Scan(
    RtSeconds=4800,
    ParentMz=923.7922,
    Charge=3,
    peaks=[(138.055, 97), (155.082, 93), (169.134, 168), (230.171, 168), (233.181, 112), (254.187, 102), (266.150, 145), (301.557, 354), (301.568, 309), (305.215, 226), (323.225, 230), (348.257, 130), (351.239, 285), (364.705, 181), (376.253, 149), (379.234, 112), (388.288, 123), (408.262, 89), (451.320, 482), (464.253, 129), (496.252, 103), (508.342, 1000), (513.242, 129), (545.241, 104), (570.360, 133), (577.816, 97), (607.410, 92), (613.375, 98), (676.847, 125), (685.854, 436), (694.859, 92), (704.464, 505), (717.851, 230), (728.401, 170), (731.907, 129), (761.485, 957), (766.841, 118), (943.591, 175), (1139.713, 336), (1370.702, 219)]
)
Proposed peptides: {"[+304.2071]-RM[+15.9949]S[+79.9663]DAQVQTDPVS[+79.9663]IGPVGK[+304.2071]": "probable"}
Molecular formula: C99[13C]14H193N27[15N]4O42P2S | Calculated mass: 2768.3466 Da | Error: +2.9 ppm | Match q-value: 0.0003 | Source protein: Breast carcinoma-amplified sequence 1 homolog (Bcas1, Q80YN3) | Organism: Mus musculus
Matched peaks:
451.320	y1
508.342	y2
607.410	y3
704.464	y4
761.485	y5
545.241	b6^2
766.841	b10^2
943.591	y7-98
1139.713	y9-98
570.360	y9-98^2
496.252	b6-98^2
717.851	b10-98^2
155.082	internal GP
305.215	intact tag

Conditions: Sample species: Mus musculus. Experimental condition: material: brain. Cleaved with trypsin. The measurements used Q Exactive HF as the mass spectrometer and HCD for fragmentation.